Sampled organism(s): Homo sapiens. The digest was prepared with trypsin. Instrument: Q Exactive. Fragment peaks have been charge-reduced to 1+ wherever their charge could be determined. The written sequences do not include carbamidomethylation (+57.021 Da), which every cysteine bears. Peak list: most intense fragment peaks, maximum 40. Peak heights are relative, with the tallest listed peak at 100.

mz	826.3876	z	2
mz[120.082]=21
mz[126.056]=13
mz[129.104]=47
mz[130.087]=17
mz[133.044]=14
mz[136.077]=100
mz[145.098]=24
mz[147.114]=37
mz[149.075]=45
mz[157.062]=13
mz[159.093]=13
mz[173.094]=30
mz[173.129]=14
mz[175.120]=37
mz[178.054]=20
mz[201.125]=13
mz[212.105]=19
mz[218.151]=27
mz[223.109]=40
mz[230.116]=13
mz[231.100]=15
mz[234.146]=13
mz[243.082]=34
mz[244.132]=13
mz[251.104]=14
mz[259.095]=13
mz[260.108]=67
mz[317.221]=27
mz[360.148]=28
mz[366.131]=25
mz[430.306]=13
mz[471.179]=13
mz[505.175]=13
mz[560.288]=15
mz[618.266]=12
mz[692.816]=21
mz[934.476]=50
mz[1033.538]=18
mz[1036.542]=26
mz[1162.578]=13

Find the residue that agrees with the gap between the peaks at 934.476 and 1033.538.
With a residue mass of 99.068, valine (V) matches the gap of 99.062.

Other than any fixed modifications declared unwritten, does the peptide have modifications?
No.

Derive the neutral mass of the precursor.
1650.761 Da, i.e. (m/z − 1.00728) × 2.

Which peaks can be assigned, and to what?
147.114 y1+ | 218.151 y2+ | 317.221 y3+ | 430.306 y4+ | 934.476 y9+ | 1033.538 y10+ | 1162.578 y11+ | 260.108 b2+ | 129.104 y1-H2O+ | 130.087 y1-NH3+ | 201.125 y2-NH3+ | 243.082 b2-NH3+ | 212.105 internal ASA-H2O | 230.116 internal ASA | 133.044 imm. C(cam)

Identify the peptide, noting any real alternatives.
  MQTEEVCDASAIVAK, very strong, 99%

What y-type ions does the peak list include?
y1, y2, y3, y4, y9, y10 and y11.

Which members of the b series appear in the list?
b2.